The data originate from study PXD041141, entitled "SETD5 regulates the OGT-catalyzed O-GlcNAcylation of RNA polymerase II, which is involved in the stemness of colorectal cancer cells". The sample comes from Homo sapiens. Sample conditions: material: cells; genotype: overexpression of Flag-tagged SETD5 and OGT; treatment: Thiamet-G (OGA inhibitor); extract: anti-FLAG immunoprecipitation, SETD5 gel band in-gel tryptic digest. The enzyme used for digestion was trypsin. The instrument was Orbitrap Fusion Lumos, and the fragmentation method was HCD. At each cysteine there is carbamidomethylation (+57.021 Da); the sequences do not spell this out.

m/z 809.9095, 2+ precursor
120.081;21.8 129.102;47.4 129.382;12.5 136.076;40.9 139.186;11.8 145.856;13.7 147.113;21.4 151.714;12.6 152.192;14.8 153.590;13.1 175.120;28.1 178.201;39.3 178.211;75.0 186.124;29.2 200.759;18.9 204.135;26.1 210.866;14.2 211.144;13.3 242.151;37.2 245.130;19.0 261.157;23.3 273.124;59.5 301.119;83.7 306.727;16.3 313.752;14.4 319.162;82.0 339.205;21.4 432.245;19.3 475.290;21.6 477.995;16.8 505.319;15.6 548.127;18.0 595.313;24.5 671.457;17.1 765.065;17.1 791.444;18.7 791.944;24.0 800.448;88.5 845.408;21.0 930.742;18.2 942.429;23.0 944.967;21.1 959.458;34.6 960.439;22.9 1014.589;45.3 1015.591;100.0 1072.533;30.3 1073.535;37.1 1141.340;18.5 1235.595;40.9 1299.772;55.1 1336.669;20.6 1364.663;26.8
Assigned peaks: y1 147.113; y2 204.135; y3 319.162; y4 432.245; y5 595.313; y7 845.408; y8 959.458; y9 1072.533; y10 1235.595; y1-H2O 129.102; y2-H2O 186.124; y8-NH3 942.429; imm. Y 136.076; y9 M+1 1073.535
Candidates: {"AAIQYINSYYIN[Deamidated]GK": "99%"}
Mods: deamidation on N12
Formula: C75H111N17O23
Monoisotopic mass: 1617.8039 Da
Precursor mass error: +0.4 ppm
Cleavages seen: 9 of 13
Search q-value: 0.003
From protein: Ubiquitin carboxyl-terminal hydrolase 34 (USP34, Q70CQ2)
Protein positions: 1116-1129
Observed mass: 1617.804 Da